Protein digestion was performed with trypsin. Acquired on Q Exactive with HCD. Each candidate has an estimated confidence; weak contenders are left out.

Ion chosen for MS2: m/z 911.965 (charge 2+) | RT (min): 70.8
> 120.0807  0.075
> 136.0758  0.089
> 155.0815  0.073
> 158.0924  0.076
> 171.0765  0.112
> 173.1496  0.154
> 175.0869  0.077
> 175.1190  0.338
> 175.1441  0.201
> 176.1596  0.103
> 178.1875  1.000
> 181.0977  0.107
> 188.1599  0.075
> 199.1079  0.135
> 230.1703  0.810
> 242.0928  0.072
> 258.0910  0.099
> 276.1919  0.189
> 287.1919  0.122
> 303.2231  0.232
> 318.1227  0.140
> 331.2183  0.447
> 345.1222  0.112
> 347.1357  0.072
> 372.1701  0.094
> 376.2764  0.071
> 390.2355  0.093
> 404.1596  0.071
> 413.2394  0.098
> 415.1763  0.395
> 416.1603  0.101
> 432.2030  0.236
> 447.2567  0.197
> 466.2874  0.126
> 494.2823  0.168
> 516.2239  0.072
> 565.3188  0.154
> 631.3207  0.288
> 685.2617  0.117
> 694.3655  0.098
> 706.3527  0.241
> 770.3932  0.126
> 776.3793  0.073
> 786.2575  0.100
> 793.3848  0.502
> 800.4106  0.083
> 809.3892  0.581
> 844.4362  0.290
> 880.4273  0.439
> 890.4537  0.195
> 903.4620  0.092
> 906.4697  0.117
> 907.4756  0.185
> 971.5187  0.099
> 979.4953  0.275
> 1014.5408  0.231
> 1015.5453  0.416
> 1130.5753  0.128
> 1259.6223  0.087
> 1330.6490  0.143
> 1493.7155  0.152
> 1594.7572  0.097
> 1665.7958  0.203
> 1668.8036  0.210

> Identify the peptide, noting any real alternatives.
[TMT6plex]-TYAEDAVPTLTPC[Carbamidomethyl]R 99%

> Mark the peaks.
136.0758 Y immonium, 158.0924 y1-NH3, 175.1190 y1, 230.1703 cleaved tag, 303.2231 a1, 318.1227 y2-NH3, 331.2183 b1, 413.2394 int(PTLT), 415.1763 y3-NH3, 432.2030 y3, 466.2874 a2, 494.2823 b2, 516.2239 y4-NH3, 565.3188 b3, 694.3655 b4, 809.3892 b5, 844.4362 y7, 880.4273 b6, 979.4953 b7, 1014.5408 y9